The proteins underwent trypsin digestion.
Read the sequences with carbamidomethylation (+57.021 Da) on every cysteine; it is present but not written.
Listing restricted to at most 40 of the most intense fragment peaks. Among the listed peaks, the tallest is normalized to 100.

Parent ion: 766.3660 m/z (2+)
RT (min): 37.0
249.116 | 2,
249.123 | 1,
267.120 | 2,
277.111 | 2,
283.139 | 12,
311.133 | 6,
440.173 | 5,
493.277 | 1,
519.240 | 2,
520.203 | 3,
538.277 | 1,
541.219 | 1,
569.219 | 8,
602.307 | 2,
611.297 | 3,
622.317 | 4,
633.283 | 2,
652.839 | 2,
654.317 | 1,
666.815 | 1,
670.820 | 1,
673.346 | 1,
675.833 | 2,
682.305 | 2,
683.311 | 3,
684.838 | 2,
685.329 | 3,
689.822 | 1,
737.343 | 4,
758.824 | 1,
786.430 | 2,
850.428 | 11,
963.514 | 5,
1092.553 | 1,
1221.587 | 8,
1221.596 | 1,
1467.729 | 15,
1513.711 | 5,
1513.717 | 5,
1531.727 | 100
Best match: YFEELIDEM[Oxidation]KAK
ID confidence: near certain, 99%
Modified residues: oxidation on M9; Formula: C69H106N14O23S; Calculated monoisotopic mass: 1530.7276 Da; Mass error: -6.6 ppm; Share of listed intensity explained: 76%; Measured neutral mass: 1530.717 Da
Fragment matches:
249.116 | 2 = ?,
249.123 | 1 = ?,
267.120 | 2 = ?,
277.111 | 2 = ?,
283.139 | 12 = a2,
311.133 | 6 = b2,
440.173 | 5 = b3,
493.277 | 1 = y4,
519.240 | 2 = int(FEEL),
520.203 | 3 = int(DEM[Oxidation]K),
538.277 | 1 = ?,
541.219 | 1 = ?,
569.219 | 8 = b4,
602.307 | 2 = ?,
611.297 | 3 = y10(2+),
622.317 | 4 = y5,
633.283 | 2 = ?,
652.839 | 2 = y11-CH4SO(2+),
654.317 | 1 = ?,
666.815 | 1 = ?,
670.820 | 1 = ?,
673.346 | 1 = y6-CH4SO,
675.833 | 2 = y11-H2O(2+),
682.305 | 2 = b5,
683.311 | 3 = ?,
684.838 | 2 = y11(2+),
685.329 | 3 = ?,
689.822 | 1 = ?,
737.343 | 4 = y6,
758.824 | 1 = ?,
786.430 | 2 = y7-CH4SO,
850.428 | 11 = y7,
963.514 | 5 = y8,
1092.553 | 1 = y9,
1221.587 | 8 = ?,
1221.596 | 1 = y10,
1467.729 | 15 = ?,
1513.711 | 5 = ?,
1513.717 | 5 = ?,
1531.727 | 100 = precursor